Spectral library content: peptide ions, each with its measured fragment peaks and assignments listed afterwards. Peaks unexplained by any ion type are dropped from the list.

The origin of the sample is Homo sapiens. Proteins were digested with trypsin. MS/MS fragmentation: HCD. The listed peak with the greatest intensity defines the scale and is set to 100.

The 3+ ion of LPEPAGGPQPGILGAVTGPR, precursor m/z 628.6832
155.082 <29> [internal GP], 165.102 <8> [y3++],
171.113 <8> [internal GI], 175.119 <31> [y1],
183.149 <7> [a2], 211.144 <7> [b2],
226.119 <15> [internal PQ], 227.103 <8> [internal PE],
255.145 <15> [y2-NH3], 268.166 <16> [internal PGI],
272.172 <8> [y2], 283.140 <8> [internal GPQ],
312.166 <10> [y3-NH3], 329.193 <9> [y3],
340.186 <8> [b3], 413.215 <6> [y4-NH3],
430.241 <15> [y4], 508.253 <12> [internal PAGGPQ],
509.232 <6> [internal PEPAGG], 529.309 <12> [y5],
600.349 <12> [y6], 622.320 <42> [b7],
657.368 <100> [y7], 770.453 <63> [y8],
847.432 <50> [b9], 883.537 <8> [y9],
940.558 <20> [y10], 984.479 <6> [b11-NH3],
1001.506 <22> [b11], 1037.611 <36> [y11],
1096.576 <7> [b12-H2O], 1114.593 <7> [b12]
Probability: 0.99

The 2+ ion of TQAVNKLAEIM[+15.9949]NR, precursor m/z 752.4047
175.120 <16> [y1], 230.114 <29> [b2],
243.146 <3> [internal NK], 301.151 <45> [b3],
400.219 <13> [b4], 436.200 <4> [y3],
514.258 <3> [b5], 549.283 <13> [y4],
602.334 <6> [y10++], 605.853 <8> [y11-CH4SO++],
637.849 <22> [y11++], 678.328 <12> [y5],
685.364 <9> [y6-CH4SO], 720.404 <100> [precursor-CH4SO++],
743.394 <21> [precursor-H2O++], 743.889 <29> [precursor-NH3++],
749.355 <26> [y6], 755.442 <9> [b7],
798.451 <9> [y7-CH4SO], 862.448 <32> [y7],
990.541 <11> [y8], 1040.587 <12> [y9-CH4SO],
1104.582 <25> [y9], 1203.656 <7> [y10],
1274.691 <10> [y11]
Probability: 0.90

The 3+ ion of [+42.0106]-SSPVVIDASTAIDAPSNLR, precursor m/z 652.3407
159.076 <8> [internal AS], 169.133 <23> [internal PV-CO],
175.119 <17> [y1], 185.092 <4> [internal SP],
187.071 <6> [internal DA], 189.087 <19> [a2],
197.128 <34> [internal PV], 199.071 <27> [b2-H2O],
201.123 <6> [internal ID-CO], 217.082 <12> [b2],
228.134 <4> [internal NL], 229.118 <22> [internal ID],
281.125 <6> [internal PSN-H2O], 284.160 <5> [internal SPV],
293.668 <8> [y5++], 296.124 <12> [b3-H2O],
296.197 <29> [internal PVV], 299.135 <8> [internal PSN],
300.157 <7> [internal IDA], 314.134 <6> [b3],
315.166 <6> [internal SNL], 328.186 <6> [internal VID],
395.193 <11> [b4-H2O], 412.220 <6> [internal PSNL],
413.203 <22> [b4], 489.276 <9> [y4],
494.259 <12> [b5-H2O], 512.271 <25> [b5],
524.308 <16> [internal PVVID], 569.306 <13> [y5-NH3],
586.331 <69> [y5], 595.346 <7> [internal PVVIDA],
607.342 <5> [b6-H2O], 625.354 <8> [b6],
640.340 <8> [y6-NH3], 657.368 <100> [y6],
740.379 <6> [b7], 772.394 <68> [y7],
811.422 <5> [b8], 885.478 <25> [y8],
956.514 <12> [y9]
Probability: 0.99

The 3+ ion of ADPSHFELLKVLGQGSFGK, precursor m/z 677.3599
110.072 <8> [H immonium], 120.081 <19> [F immonium],
129.102 <47> [y1-H2O], 130.086 <6> [y1-NH3],
147.113 <12> [y1], 159.076 <9> [a2],
186.123 <8> [y2-H2O], 187.071 <11> [b2],
495.256 <6> [y5], 510.794 <7> [y10++],
582.993 <5> [y16+++], 615.341 <100> [y17+++],
619.331 <11> [b11++], 653.682 <7> [y18+++],
671.355 <5> [precursor-H2O+++], 680.336 <33> [y7],
711.350 <6> [internal PSHFEL], 761.935 <16> [y14++],
793.420 <31> [y8], 830.469 <8> [y15++],
873.982 <11> [y16++], 892.488 <24> [y9],
897.418 <10> [b8], 922.508 <31> [y17++],
1010.495 <15> [b9], 1020.576 <5> [y10]
Probability: 0.99